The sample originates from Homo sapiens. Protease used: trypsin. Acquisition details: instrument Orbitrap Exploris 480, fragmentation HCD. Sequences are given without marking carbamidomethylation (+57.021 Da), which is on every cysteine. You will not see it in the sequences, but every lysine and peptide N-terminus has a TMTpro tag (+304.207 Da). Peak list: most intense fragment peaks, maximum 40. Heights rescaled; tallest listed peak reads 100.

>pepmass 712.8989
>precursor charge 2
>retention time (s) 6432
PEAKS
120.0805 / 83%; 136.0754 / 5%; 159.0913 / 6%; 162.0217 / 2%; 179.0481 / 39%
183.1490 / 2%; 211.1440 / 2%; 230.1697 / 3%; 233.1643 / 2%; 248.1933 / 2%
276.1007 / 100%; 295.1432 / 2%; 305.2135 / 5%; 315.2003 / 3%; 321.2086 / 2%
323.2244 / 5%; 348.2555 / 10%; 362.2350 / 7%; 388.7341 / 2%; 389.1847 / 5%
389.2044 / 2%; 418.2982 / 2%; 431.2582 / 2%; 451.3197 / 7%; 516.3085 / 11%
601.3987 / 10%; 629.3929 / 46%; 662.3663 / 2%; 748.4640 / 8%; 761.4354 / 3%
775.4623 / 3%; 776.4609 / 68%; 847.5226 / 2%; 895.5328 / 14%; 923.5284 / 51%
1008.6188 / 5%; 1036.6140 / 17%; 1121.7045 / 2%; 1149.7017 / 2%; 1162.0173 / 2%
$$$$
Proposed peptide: GPGLFFILPC (0.99)
Calculated monoisotopic mass: 1423.7858 Da | Share of listed intensity explained: 87% | Cleavages seen: 8 of 9 | Measured neutral mass: 1423.783 Da | Termini: one end was not made by the enzyme | Order not fixed by the main ion series: P2-G3
Annotation:
- 179.0481: y1
- 276.1007: y2
- 389.1847: y3
- 362.2350: b1
- 516.3085: b3
- 629.3929: b4
- 776.4609: b5
- 923.5284: b6
- 1036.6140: b7
- 1149.7017: b8
- 601.3987: a4
- 748.4640: a5
- 895.5328: a6
- 1008.6188: a7
- 1121.7045: a8
- 183.1490: internal LP-CO
- 211.1440: internal LP
- 295.1432: internal FF
- 120.0805: imm. F
- 305.2135: whole tag